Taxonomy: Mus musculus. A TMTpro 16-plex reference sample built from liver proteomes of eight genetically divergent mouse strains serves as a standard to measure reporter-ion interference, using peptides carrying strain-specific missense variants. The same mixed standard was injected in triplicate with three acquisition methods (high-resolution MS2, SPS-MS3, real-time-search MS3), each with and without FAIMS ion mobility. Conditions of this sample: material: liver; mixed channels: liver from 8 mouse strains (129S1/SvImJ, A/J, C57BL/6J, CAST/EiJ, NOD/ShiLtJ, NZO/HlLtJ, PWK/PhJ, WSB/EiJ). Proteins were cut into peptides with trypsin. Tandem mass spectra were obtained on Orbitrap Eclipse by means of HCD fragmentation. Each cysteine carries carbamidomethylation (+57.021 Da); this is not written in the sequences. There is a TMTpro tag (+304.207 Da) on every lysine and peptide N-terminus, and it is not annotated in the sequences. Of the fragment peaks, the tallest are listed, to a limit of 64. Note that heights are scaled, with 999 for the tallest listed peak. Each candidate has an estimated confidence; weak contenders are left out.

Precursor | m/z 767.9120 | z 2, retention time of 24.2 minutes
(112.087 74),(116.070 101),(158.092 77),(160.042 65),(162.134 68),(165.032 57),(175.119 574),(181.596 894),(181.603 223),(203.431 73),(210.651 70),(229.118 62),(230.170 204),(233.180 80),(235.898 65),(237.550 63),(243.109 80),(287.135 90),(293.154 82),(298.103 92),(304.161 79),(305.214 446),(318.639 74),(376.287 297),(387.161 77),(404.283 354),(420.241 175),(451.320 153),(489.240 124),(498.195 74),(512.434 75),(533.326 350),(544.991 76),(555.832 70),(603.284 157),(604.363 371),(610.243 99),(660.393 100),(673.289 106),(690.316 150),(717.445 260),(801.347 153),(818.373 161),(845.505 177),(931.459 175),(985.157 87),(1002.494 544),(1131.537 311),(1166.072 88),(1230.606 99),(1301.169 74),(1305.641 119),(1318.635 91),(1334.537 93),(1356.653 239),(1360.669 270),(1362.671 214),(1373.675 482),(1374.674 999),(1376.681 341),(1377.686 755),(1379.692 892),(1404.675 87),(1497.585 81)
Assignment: VEALQSGGGQER
Confidence: confident
PTMs: only the fixed ones | Molecular formula: C57[13C]7H108N18[15N]2O23 | Precursor error: +1.5 ppm | Explained intensity: 38% | Backbone bonds with an ion: 9 of 11 | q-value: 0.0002 | Protein's organism: Mus musculus | Observed mass: 1533.809 Da
Marked peaks: y1 175.119 | y2 304.161 | y4 489.240 | y6 603.284 | y7 690.316 | y8 818.373 | y9 931.459 | y10 1002.494 | y11 1131.537 | b1 404.283 | b2 533.326 | b3 604.363 | b4 717.445 | b5 845.505 | y1-NH3 158.092 | y2-NH3 287.135 | y7-NH3 673.289 | y8-NH3 801.347 | a1 376.287 | internal GGQ 243.109 | Imm-R-NH3 112.087 | cleaved tag 305.214